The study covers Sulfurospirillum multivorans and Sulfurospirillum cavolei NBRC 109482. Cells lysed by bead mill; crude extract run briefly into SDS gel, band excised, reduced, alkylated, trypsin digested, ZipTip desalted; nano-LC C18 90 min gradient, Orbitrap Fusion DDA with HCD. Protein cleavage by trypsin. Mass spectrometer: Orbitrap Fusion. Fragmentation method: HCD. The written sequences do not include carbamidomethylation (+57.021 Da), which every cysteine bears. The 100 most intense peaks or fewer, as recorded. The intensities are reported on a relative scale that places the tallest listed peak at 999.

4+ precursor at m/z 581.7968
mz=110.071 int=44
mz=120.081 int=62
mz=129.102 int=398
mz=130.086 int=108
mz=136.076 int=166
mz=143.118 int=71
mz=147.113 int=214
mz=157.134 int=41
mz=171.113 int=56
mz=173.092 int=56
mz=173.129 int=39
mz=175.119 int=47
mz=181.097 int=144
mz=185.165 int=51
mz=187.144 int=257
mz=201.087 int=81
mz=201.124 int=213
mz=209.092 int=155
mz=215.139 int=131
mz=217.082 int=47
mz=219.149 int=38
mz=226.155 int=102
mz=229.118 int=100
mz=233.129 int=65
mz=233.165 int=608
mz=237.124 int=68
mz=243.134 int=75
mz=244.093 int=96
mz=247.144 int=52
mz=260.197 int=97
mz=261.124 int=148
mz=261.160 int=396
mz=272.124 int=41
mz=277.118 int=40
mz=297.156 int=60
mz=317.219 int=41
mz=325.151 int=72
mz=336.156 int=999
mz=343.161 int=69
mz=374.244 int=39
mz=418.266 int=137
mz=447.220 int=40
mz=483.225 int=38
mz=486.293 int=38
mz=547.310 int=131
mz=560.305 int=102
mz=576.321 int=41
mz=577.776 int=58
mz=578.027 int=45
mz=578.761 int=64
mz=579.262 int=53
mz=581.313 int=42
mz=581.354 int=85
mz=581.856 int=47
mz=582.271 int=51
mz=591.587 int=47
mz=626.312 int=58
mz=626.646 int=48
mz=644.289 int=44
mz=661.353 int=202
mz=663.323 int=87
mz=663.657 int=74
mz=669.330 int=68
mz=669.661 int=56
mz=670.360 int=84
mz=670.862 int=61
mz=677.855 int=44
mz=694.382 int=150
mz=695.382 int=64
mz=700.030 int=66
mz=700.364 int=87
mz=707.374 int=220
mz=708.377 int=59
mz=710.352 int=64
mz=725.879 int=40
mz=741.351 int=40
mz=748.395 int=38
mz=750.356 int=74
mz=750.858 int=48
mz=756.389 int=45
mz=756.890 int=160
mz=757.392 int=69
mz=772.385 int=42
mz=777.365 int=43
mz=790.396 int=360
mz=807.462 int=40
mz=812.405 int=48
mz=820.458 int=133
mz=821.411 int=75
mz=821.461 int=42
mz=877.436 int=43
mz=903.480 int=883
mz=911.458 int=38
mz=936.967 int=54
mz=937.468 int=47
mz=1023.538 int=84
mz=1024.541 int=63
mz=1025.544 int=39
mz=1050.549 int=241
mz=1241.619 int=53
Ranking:
1) EPPKFEEQSTKSEIFETGIK (firm, 99%)
Theoretical neutral mass: 2323.1584 Da | Error: -0.1 ppm | Explained intensity: 30% | Bond coverage: 12 of 19 | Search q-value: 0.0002 | Measured neutral mass: 2323.158 Da | Order taken from the database: E1-P2, P3-K4, F5-Q8, S9-T10, S12-E13
Peak identities: 120.081 = immonium F, 129.102 = y1-18, 130.086 = y1-17, 147.113 = y1, 201.124 = y4-17^2, 209.092 = b2-18, 260.197 = y2, 317.219 = y3, 418.266 = y4, 547.310 = y5, 576.321 = y10^2, 578.761 = b10-17^2, 579.262 = b10-17^2+i, 661.353 = y12-18^2, 670.360 = y12^2, 670.862 = y12^2+i, 694.382 = y6, 695.382 = y6+i, 700.030 = y18^3, 700.364 = y18^3+i, 710.352 = b6-18, 725.879 = y13-17^2, 750.356 = b13-18^2, 750.858 = b13-18^2+i, 790.396 = y14-17^2, 807.462 = y7, 936.967 = y16^2, 937.468 = y16^2+i, 1023.538 = y9, 1024.541 = y9+i, 1025.544 = y9+2i